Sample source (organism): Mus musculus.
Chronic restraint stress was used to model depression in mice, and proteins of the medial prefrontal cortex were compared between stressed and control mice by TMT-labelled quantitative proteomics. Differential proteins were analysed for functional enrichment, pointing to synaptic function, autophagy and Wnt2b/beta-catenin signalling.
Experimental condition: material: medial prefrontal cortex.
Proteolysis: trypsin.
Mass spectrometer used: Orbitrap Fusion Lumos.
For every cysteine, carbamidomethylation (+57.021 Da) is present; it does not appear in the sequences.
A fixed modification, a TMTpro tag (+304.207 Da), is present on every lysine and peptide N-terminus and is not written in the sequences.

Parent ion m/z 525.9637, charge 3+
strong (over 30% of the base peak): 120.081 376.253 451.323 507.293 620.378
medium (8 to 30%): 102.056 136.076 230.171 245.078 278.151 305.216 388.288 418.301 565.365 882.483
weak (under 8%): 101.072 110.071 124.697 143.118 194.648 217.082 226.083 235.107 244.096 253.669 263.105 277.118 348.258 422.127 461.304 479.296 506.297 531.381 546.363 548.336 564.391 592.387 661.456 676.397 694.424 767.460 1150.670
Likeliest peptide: AMLFDENK
Conf.: 99%
PTMs: only the fixed ones
Molecular formula: C58[13C]14H116N12[15N]4O20S
Theoretical neutral mass: 1574.8624 Da
Error: +4.4 ppm
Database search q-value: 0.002
Species: Mus musculus
Observed mass: 1574.869 Da
Order not shown by the fragments: F4-D5
Matched peaks:
| m/z | ion |
|---|---|
| 102.056 | E immonium |
| 120.081 | F immonium |
| 217.082 | internal DE-CO |
| 226.083 | internal EN-H2O |
| 235.107 | internal FD-CO |
| 244.096 | internal EN |
| 245.078 | internal DE |
| 263.105 | internal FD |
| 305.216 | cleaved tag |
| 348.258 | a1 |
| 376.253 | b1 |
| 451.323 | y1 |
| 479.296 | a2 |
| 507.293 | b2 |
| 548.336 | y2-NH3 |
| 565.365 | y2 |
| 592.387 | a3 |
| 620.378 | b3 |
| 676.397 | y3-H2O |
| 882.483 | b5 |